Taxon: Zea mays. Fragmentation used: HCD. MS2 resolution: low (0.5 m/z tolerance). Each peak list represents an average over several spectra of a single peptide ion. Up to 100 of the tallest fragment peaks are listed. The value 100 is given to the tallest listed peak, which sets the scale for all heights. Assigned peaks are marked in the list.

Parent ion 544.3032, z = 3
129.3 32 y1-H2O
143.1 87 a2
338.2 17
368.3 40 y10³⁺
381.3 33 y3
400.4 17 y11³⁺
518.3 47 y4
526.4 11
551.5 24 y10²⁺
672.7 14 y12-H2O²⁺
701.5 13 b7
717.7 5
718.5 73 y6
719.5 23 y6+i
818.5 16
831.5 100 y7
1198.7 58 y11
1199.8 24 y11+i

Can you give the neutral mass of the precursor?
Using (m/z − 1.00728) × 3, the mass is 1629.888 Da.

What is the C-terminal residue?
Lysine, i.e. K.

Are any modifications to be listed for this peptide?
No, there is none to report.

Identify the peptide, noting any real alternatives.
{"VAVYPGNVLSLHFSK": "99%"}

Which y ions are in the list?
y3, y4, y6, y7, y10 and y11.

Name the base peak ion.
That's y7 at m/z 831.5, in other words the last 7 residues (LSLHFSK), charge 1+.

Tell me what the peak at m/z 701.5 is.
Ion b7 is the peak at m/z 701.5: the first 7 residues (VAVYPGN), charge 1+.